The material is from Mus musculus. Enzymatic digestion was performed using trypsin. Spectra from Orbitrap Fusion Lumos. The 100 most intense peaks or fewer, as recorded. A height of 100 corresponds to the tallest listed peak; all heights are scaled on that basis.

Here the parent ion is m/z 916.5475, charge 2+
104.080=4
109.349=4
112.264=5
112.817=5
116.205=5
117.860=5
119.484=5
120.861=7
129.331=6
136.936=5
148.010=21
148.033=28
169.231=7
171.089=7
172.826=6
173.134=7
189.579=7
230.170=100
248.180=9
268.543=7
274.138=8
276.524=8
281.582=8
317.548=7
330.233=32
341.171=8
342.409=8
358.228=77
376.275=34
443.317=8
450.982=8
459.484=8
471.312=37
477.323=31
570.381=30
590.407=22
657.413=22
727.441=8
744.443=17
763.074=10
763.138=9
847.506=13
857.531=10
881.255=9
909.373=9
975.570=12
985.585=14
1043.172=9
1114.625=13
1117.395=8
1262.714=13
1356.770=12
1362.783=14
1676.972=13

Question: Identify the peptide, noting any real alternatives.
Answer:
1. [TMT6plex]-QIVSSIQEQITK[TMT6plex] (0.99)

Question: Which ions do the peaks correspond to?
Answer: 376.28 [y1], 477.32 [y2], 590.41 [y3], 847.51 [y5], 975.57 [y6], 1262.71 [y9], 358.23 [b1], 471.31 [b2], 570.38 [b3], 657.41 [b4], 744.44 [b5], 857.53 [b6], 985.59 [b7], 1114.63 [b8], 330.23 [a1], 443.32 [a2], 274.14 [internal VSS], 230.17 [cleaved tag]

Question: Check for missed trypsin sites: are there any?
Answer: Count: 0.

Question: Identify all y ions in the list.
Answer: y1, y2, y3, y5, y6 and y9.

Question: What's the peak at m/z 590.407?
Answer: m/z 590.407 is identified as y3, representing the last 3 residues (ITK), charge 1+.